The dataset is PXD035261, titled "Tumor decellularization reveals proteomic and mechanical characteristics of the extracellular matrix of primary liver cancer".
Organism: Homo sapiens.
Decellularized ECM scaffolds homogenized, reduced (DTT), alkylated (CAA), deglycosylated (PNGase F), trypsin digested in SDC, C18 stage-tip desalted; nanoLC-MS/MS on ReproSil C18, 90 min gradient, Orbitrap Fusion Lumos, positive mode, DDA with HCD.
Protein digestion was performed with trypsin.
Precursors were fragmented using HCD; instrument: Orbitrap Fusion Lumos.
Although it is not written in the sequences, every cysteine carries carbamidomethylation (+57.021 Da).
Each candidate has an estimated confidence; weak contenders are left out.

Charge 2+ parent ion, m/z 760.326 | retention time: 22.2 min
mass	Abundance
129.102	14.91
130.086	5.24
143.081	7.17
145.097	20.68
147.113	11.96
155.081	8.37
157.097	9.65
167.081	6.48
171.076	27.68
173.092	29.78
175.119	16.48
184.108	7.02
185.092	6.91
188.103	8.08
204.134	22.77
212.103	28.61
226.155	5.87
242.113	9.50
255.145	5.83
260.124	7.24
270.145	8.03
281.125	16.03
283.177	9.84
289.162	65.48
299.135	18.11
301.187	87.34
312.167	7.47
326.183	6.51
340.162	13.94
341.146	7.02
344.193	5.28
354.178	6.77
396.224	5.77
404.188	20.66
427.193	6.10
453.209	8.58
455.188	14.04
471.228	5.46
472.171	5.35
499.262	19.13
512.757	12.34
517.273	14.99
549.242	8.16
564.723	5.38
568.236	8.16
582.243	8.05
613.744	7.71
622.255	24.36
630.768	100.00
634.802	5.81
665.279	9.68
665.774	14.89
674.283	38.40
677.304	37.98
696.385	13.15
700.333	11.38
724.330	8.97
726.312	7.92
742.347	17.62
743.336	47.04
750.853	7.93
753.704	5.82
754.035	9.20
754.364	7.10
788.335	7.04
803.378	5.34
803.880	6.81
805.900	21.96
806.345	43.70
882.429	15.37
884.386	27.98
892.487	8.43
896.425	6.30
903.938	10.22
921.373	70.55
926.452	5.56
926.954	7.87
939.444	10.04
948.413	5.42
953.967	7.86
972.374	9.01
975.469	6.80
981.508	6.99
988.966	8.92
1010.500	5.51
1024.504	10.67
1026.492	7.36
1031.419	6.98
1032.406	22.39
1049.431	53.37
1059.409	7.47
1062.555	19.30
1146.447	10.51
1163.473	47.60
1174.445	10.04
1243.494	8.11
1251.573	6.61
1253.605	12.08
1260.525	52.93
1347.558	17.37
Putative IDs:
1. TASPNQDECLDNR (prob. 99%)
Modifications: only the fixed ones
Monoisotopic mass: 1518.6369 Da
Backbone bonds with an ion: 11 of 12
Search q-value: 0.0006
Taxon: Homo sapiens
Observed mass: 1518.637 Da
Termini: one end was not made by the enzyme
Ion assignments: 175.12 [y1], 289.16 [y2], 404.19 [y3], 517.27 [y4], 677.30 [y5], 806.35 [y6], 921.37 [y7], 1049.43 [y8], 1163.47 [y9], 582.24 [y9(2+)], 1260.53 [y10], 630.77 [y10(2+)], 1347.56 [y11], 674.28 [y11(2+)], 173.09 [b2], 260.12 [b3], 499.26 [y4-18], 788.34 [y6-18], 1031.42 [y8-18], 1032.41 [y8-17], 1146.45 [y9-17], 1243.49 [y10-17], 622.26 [y10-17(2+)], 665.28 [y11-18(2+)], 665.77 [y11-17(2+)], 155.08 [b2-18], 242.11 [b3-18], 453.21 [b5-18], 145.10 [a2], 157.10 [internal SP-28], 167.08 [internal SP-18], 184.11 [internal PN-28], 185.09 [internal SP], 212.10 [internal PN], 281.13 [internal SPN-18], 299.14 [internal SPN], 340.16 [internal PNQ], 427.19 [internal SPNQ], 455.19 [internal PNQD]